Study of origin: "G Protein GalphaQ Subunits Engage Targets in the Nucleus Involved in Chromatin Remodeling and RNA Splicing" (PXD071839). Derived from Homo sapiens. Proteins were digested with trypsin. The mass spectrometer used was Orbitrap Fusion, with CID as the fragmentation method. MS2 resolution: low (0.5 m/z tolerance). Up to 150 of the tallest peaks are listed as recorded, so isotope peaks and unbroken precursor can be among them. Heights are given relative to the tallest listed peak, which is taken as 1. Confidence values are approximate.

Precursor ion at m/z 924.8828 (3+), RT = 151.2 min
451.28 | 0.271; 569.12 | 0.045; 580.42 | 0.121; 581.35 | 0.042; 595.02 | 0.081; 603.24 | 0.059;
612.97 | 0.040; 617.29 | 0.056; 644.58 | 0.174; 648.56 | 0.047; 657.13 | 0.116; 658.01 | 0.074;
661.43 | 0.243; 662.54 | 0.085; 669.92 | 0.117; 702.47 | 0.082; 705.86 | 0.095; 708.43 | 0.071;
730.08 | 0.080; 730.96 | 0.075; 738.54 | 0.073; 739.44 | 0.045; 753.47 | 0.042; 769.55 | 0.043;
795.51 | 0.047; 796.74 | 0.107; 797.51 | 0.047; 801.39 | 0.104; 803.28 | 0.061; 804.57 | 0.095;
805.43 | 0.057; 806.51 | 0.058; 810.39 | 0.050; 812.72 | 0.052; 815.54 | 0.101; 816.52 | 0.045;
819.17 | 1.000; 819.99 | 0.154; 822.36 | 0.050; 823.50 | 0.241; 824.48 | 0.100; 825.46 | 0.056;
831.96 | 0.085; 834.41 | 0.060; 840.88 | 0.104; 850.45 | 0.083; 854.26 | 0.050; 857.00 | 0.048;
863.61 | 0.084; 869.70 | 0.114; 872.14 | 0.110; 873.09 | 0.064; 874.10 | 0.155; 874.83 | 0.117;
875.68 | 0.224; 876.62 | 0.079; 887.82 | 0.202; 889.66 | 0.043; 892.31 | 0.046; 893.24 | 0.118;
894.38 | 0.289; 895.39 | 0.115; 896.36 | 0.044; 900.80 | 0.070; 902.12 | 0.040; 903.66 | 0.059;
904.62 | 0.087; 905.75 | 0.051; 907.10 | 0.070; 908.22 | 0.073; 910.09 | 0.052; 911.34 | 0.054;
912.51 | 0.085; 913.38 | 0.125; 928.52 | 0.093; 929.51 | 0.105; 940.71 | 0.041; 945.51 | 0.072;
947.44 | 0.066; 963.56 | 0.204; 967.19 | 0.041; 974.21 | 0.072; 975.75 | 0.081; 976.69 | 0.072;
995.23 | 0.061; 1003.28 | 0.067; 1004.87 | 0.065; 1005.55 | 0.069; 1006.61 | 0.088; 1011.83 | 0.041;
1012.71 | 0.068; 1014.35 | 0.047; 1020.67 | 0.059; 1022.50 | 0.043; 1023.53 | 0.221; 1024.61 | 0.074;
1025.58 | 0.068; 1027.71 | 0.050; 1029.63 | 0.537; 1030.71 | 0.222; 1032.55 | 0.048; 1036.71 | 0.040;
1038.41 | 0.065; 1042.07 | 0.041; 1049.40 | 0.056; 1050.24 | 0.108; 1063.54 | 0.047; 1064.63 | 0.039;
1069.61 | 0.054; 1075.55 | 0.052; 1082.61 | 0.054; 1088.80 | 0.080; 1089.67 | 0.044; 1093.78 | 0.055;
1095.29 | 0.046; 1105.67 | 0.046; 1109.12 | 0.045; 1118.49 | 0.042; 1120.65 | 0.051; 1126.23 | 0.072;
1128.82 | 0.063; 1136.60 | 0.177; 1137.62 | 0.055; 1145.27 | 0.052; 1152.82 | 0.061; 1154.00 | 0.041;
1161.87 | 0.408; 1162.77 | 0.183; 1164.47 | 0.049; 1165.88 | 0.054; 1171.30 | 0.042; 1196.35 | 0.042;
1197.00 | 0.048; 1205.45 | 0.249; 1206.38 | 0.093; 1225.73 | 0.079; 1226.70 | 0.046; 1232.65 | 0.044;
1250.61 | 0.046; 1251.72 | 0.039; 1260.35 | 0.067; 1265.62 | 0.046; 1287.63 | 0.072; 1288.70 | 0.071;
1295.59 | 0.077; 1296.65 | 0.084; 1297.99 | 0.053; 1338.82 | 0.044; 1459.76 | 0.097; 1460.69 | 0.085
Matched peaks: 451.28 (y1), 580.42 (y2), 581.35 (y2+i), 669.92 (b10²⁺), 702.47 (b4), 708.43 (y3), 815.54 (b5), 816.52 (b5+i), 819.17 (b13²⁺), 823.50 (y4), 824.48 (y4+i), 863.61 (y13-H2O²⁺), 875.68 (b14²⁺), 894.38 (y5), 895.39 (y5+i), 928.52 (b6), 975.75 (b16²⁺), 1005.55 (y6-H2O), 1023.53 (y6), 1024.61 (y6+i), 1029.63 (b7), 1030.71 (b7+i), 1136.60 (y7), 1137.62 (y7+i), 1161.87 (b19²⁺), 1225.73 (b9), 1226.70 (b9+i), 1338.82 (b10)
Best hit: (tmtpro)-GLQVLLTPVLANILEADQEK(tmtpro)
Assignment confidence: near certain
Formula: C113[13C]14H216N26[15N]4O37
Calculated monoisotopic mass: 2771.6294 Da
Explained intensity: 36%
Protein match: Serine/threonine-protein kinase TBK1 (TBK1, Q9UHD2)